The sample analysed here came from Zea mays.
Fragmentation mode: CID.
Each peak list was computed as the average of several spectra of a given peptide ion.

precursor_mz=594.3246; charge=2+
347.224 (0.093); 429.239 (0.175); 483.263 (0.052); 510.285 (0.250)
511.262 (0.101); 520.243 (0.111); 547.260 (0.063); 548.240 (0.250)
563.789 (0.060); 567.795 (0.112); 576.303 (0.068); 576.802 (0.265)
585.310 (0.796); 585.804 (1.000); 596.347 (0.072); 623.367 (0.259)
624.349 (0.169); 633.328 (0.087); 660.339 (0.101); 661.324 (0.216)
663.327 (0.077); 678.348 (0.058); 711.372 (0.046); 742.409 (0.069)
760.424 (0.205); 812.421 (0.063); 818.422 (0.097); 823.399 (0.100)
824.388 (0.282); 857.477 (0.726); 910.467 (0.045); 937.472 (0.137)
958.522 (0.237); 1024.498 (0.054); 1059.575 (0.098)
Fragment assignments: y3 (347.224), y4 (510.285), y5 (623.367), y6 (760.424), y7 (857.477), y7^2 (429.239), y8 (958.522), y9 (1059.575), b6 (678.348), y6-H2O (742.409), b5-H2O (547.260), b5-NH3 (548.240), b6-H2O (660.339), b6-NH3 (661.324), b7-H2O (823.399), b7-NH3 (824.388), b8-NH3 (937.472), b9-NH3 (1024.498), prec-H2O^2 (585.310), prec-NH3^2 (585.804), int PHLY (511.262), int PHLYL (624.349), int PHLYLS (711.372)
Putative peptide: QTTPHLYLSK
Confidence: very high, 99%
Molecular formula: C54H86N14O16
Bond coverage: 7 of 9
Residues the ladder does not order: L8-K10